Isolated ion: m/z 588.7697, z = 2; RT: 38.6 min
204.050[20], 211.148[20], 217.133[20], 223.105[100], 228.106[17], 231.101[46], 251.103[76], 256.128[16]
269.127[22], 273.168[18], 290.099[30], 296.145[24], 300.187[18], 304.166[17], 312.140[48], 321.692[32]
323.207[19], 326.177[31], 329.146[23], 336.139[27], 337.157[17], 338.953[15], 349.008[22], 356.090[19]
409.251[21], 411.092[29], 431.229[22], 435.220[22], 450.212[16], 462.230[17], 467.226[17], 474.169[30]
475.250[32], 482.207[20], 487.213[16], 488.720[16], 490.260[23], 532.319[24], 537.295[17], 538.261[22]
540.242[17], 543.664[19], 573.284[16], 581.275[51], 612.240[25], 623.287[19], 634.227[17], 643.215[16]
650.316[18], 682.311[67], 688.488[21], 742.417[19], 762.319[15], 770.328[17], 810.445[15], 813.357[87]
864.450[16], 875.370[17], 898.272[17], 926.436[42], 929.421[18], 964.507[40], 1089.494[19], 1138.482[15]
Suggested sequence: SYLMTNYER [99%]
Mods: none
Molecular formula: C51H77N13O17S
Precursor error: -2.8 ppm
Matched intensity: 29%
Bond coverage: 7 of 8
Protein: gamma-glutamylcyclotransferase (Ggct, D3ZPV8)
Residues: 134-142
Protein's organism: Rattus norvegicus
Stretches of unproven order: E8-R9
Matched peaks: 304.166 = y2, 467.226 = y3, 581.275 = y4, 682.311 = y5, 813.357 = y6, 926.436 = y7, 1089.494 = y8, 251.103 = b2, 223.105 = a2

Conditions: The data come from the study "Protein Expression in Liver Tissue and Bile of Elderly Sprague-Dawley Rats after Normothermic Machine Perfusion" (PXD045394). The sample was sourced from Rattus norvegicus. Liver tissue homogenized and lyophilized; bile after 6 h perfusion; FASP digestion and desalting; nanoHPLC (UltiMate 3000) coupled to ESI-QTOF Impact II; ProteinScape label-free quantification, emPAI for bile. Experimental condition: strain: Sprague-Dawley; material: liver tissue. Enzyme used for proteolysis: trypsin. Which instrument? impact II.